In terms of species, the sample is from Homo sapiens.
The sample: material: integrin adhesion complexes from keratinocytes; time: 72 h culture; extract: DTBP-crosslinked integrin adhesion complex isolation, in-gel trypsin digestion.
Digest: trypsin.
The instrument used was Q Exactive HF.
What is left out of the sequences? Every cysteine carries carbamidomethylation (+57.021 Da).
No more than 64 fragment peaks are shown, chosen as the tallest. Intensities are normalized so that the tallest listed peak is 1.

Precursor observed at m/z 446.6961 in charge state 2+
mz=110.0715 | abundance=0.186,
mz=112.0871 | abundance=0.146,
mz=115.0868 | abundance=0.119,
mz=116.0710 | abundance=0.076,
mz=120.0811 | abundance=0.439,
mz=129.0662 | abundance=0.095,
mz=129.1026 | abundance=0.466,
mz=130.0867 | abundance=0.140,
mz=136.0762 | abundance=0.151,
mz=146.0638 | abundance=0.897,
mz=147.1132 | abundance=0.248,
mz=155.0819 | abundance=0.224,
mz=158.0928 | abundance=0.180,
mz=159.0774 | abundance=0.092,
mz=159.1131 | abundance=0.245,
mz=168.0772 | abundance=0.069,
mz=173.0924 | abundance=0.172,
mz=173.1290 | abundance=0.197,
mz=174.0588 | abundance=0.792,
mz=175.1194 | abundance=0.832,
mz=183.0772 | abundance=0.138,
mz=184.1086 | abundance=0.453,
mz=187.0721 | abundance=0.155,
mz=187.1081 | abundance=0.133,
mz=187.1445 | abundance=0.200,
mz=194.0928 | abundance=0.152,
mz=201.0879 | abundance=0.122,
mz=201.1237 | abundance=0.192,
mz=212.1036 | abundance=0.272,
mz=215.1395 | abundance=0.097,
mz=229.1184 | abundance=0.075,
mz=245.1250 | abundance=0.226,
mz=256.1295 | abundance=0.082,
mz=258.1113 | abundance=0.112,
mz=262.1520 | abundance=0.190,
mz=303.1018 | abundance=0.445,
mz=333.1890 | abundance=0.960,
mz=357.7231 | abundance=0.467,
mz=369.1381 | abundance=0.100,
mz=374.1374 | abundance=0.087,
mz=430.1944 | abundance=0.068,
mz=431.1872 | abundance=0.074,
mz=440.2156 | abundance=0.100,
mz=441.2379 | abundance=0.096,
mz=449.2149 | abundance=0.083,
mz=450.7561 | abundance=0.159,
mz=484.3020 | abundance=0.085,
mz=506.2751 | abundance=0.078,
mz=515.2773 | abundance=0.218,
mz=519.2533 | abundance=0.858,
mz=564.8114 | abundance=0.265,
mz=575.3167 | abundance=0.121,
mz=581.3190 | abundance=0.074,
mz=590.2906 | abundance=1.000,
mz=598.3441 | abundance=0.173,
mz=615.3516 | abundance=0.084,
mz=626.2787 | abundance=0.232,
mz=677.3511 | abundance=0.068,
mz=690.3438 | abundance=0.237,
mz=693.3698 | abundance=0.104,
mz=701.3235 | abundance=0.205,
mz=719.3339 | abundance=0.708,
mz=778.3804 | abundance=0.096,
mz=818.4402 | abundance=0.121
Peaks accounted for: {"Imm-R-NH3": 112.0871, "a1": 146.0638, "y1-NH3": 158.0928, "int. AS": 159.0774, "int. EA-CO": 173.0924, "b1": 174.0588, "y1": 175.1194, "int. EA-H2O": 183.0772, "int. AD": 187.0721, "int. EA": 201.0879, "y2-NH3": 245.1250, "int. AAD": 258.1113, "y2": 262.1520, "b2": 303.1018, "y3": 333.1890, "b3": 374.1374, "y4-NH3": 431.1872, "y5": 519.2533, "y6": 590.2906, "y7-H2O": 701.3235, "y7": 719.3339}
Top hit: [+42.0106]-MEAADASR [0.99]
Modified residues: acetylation on the N-terminus
Elemental formula: C34H57N11O15S
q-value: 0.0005
From protein: Tripartite motif-containing protein 29 (TRIM29, Q14134)
Protein's organism: Homo sapiens
Neutral mass: 891.378 Da
Residues the ladder does not order: A4-D5